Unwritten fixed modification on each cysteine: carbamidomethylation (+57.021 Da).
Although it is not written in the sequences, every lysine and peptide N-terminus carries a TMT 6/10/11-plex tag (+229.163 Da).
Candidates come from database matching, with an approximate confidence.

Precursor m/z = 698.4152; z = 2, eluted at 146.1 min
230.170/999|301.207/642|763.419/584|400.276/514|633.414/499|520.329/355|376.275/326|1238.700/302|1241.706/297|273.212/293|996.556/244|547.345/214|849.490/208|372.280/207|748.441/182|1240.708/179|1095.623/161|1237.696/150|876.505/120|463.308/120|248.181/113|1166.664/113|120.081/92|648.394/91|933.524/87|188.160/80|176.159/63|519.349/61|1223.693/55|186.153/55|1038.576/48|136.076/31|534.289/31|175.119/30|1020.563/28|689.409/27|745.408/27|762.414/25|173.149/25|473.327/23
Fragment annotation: 120.081 immonium F, 230.170 intact tag, 273.212 a1, 301.207 b1, 372.280 a2, 376.275 y1, 400.276 b2, 463.308 y2, 519.349 a3, 520.329 y3, 547.345 b3, 633.414 y4, 648.394 b4, 689.409 parent-H2O²⁺, 745.408 b5-H2O, 748.441 y5, 763.419 b5, 849.490 y6, 876.505 b6, 933.524 b7, 996.556 y7, 1020.563 b8, 1095.623 y8
Top hit: AVFTDLGSK
ID confidence: near certain
PTMs: only the fixed ones; Formula: C58[13C]8H108N12[15N]2O18; Protein match: Dedicator of cytokinesis protein 1 (DOCK1, Q14185); Species: Homo sapiens

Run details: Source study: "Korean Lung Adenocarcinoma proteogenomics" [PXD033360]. The material is from Homo sapiens. The sample: material: lung tissue; clinical group: never-smoker lung adenocarcinoma without EGFR or ALK alteration; extract: tryptic peptides, high-pH reversed-phase fraction, global proteome; fraction: 15. Protease for the digest: trypsin. Peptides were fragmented with HCD and the spectra were recorded on Q Exactive.